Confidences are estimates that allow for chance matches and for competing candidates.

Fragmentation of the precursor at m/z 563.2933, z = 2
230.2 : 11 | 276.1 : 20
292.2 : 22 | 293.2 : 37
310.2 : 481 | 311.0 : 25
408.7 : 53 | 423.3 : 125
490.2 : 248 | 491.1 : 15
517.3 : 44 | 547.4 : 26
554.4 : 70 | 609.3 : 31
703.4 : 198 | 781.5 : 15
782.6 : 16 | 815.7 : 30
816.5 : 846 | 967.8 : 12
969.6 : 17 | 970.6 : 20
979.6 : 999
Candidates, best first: {"(tmt)-ESAWLYQ": 0.99}
Modifications: a TMT 6/10/11-plex tag on the N-terminus
Formula: C50[13C]4H77N10[15N]O15
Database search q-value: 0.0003
Precursor neutral mass: 1124.572 Da
Fragment ions: 292.2: y2-H2O, 293.2: y2-NH3, 310.2: y2, 423.3: y3, 517.3: b3, 554.4: p-H2O++, 609.3: y4, 703.4: b4, 816.5: b5, 979.6: b6

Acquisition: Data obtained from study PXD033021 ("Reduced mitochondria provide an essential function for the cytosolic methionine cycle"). The biological material was derived from Paratrimastix pyriformis. Experimental condition: material: cells; tmt channels: differential centrifugation subcellular fractions (LOPIT). Proteins were subjected to digestion with trypsin. Acquisition details: instrument Orbitrap Fusion, fragmentation CID. Fragment masses are of low resolution, good to about 0.5 m/z.